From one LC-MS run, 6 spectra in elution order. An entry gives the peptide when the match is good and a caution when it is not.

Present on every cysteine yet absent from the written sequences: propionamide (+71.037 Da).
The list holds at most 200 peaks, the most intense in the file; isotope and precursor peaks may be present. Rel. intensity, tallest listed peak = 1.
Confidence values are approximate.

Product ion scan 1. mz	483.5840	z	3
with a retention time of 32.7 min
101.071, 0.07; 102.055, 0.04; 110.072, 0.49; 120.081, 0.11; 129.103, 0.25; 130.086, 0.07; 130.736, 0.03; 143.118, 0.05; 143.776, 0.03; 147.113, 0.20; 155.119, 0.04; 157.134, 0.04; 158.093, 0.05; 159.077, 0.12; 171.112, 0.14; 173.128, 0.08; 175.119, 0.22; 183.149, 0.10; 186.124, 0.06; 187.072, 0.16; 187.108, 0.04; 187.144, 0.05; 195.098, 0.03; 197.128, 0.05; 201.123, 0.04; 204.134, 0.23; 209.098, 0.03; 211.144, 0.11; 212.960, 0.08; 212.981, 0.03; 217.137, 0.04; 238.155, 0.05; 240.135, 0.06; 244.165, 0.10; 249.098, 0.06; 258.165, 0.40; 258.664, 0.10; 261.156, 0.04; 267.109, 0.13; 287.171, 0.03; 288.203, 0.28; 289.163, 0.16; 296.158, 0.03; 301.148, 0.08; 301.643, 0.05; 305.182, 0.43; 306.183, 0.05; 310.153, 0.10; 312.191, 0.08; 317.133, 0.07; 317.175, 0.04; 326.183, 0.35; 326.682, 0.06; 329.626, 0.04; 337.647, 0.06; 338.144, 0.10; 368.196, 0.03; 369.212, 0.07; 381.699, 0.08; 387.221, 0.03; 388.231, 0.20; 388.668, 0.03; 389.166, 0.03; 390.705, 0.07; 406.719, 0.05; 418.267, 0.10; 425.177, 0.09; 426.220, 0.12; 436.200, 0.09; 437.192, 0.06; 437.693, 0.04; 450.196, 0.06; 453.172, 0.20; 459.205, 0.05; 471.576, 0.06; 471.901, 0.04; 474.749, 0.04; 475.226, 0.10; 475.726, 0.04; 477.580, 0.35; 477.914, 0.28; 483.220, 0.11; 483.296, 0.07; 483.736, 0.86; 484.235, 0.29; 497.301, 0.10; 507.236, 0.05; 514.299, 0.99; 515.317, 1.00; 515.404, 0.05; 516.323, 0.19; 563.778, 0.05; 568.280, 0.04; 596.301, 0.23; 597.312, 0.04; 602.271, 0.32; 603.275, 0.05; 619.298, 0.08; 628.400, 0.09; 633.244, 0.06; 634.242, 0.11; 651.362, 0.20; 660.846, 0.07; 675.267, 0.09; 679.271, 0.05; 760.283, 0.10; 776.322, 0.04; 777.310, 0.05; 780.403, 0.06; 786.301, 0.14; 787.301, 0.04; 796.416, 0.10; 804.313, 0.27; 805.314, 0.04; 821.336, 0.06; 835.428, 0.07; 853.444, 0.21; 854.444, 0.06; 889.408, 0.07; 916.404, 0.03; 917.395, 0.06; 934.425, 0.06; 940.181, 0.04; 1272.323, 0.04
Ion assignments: -
Shortlist: no confident match

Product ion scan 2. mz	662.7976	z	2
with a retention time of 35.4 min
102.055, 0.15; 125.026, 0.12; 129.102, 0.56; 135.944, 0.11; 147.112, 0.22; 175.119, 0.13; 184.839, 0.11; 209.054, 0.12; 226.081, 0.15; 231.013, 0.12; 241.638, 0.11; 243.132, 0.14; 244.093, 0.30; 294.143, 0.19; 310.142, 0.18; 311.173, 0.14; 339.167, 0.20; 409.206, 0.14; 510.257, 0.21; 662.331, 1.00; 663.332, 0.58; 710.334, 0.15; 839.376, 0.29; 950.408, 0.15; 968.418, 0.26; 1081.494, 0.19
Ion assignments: -
Shortlist: no reliable match

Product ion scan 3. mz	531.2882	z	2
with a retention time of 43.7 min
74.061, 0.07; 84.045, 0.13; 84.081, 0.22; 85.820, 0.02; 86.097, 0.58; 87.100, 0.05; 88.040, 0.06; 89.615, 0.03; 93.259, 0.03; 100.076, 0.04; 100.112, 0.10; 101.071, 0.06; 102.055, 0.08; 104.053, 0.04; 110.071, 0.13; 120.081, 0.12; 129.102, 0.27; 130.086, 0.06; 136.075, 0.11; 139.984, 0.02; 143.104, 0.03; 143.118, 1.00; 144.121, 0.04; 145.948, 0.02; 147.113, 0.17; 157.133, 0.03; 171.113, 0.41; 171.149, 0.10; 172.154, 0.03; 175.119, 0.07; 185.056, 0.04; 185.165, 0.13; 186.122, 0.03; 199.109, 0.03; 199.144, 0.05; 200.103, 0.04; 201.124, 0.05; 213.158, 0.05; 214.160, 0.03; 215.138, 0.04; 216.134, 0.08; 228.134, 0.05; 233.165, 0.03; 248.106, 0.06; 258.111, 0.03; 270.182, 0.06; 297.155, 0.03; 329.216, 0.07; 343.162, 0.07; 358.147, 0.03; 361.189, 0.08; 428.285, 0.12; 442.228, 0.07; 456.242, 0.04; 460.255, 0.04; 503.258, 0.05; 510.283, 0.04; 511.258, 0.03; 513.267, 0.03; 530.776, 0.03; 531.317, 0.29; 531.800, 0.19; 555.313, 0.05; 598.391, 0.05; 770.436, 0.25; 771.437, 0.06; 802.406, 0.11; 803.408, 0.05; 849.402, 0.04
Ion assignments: -
Shortlist: no peptide assigned

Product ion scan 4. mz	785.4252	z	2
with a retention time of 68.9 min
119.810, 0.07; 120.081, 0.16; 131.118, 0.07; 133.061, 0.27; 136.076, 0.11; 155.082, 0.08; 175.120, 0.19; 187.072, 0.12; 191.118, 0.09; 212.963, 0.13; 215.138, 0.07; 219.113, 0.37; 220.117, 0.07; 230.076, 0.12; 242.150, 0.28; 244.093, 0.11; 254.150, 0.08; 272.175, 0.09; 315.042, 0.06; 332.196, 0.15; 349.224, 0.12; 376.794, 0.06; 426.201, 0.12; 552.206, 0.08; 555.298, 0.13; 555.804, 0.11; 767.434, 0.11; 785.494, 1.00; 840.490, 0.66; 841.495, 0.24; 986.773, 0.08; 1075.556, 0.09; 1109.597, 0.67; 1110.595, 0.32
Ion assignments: -
Shortlist: no reliable match

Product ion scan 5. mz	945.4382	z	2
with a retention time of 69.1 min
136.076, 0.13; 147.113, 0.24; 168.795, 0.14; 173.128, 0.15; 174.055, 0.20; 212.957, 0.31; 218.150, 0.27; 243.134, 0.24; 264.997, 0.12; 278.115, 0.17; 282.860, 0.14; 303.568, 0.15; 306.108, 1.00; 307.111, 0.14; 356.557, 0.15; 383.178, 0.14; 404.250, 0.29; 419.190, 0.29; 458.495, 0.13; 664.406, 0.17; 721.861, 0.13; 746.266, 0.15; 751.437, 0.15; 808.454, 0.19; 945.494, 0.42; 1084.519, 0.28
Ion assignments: -
Shortlist: no reliable match

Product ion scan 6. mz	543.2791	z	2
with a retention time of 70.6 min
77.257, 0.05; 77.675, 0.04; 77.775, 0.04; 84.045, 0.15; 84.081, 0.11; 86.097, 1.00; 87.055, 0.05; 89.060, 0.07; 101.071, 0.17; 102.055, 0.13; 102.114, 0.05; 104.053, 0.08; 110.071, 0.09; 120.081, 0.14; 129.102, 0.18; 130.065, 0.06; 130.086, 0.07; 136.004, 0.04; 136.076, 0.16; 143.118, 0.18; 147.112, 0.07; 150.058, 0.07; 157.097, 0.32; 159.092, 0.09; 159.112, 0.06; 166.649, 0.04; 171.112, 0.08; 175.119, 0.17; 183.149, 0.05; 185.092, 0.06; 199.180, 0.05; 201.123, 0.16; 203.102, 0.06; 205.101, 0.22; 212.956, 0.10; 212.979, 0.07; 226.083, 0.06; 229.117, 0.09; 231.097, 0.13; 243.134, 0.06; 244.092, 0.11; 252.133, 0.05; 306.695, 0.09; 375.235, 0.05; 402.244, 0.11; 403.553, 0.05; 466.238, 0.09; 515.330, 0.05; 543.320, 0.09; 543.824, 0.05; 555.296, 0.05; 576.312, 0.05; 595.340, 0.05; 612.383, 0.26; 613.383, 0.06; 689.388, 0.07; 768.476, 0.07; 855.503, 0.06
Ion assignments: -
Shortlist: no confident match

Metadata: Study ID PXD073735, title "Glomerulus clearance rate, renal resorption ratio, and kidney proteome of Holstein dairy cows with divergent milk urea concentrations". This one is from Bos taurus. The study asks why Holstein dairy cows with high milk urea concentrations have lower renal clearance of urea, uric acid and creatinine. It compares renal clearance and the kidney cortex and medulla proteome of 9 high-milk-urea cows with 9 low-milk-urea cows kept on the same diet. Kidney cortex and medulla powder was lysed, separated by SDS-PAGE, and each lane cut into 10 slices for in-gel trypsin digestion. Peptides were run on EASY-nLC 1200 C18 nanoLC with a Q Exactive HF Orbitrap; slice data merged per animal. Sample details: strain: German Holstein; material: kidney cortex and medulla; medium: total mixed ration, 15% crude protein. Proteins were proteolysed with trypsin. Instrument | Q Exactive HF.